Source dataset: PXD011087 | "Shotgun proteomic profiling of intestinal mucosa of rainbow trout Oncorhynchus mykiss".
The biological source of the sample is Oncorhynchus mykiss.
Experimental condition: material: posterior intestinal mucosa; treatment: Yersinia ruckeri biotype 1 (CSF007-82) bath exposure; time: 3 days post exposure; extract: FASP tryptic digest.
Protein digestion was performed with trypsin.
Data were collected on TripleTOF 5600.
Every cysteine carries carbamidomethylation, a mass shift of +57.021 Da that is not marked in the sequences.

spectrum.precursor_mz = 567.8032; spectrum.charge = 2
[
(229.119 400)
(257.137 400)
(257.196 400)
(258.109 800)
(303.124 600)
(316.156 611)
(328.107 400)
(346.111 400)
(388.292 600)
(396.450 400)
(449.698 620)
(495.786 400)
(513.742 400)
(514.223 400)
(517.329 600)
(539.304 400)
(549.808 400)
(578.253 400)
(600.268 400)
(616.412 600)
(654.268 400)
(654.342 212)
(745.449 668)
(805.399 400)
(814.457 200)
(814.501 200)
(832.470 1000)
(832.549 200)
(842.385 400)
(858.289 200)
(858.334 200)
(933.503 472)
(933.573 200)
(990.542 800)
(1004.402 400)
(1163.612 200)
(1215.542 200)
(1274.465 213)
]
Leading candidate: GSGTSEVELKK
Conf.: confident
PTMs: none | Molecular formula: C47H83N13O19 | Bonds covered: 6 of 10 | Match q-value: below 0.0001 | Neutral mass: 1133.592 Da
Marked peaks:
[
(229.119 400) unknown
(257.137 400) unknown
(257.196 400) y2-H2O
(258.109 800) unknown
(303.124 600) unknown
(316.156 611) unknown
(328.107 400) unknown
(346.111 400) unknown
(388.292 600) y3
(396.450 400) unknown
(449.698 620) unknown
(495.786 400) y9²⁺
(513.742 400) unknown
(514.223 400) unknown
(517.329 600) y4
(539.304 400) unknown
(549.808 400) unknown
(578.253 400) unknown
(600.268 400) b7-H2O
(616.412 600) y5
(654.268 400) unknown
(654.342 212) unknown
(745.449 668) y6
(805.399 400) unknown
(814.457 200) y7-H2O
(814.501 200) unknown
(832.470 1000) y7
(832.549 200) unknown
(842.385 400) b9-H2O
(858.289 200) unknown
(858.334 200) unknown
(933.503 472) unknown
(933.573 200) unknown
(990.542 800) y9
(1004.402 400) unknown
(1163.612 200) unknown
(1215.542 200) unknown
(1274.465 213) unknown
]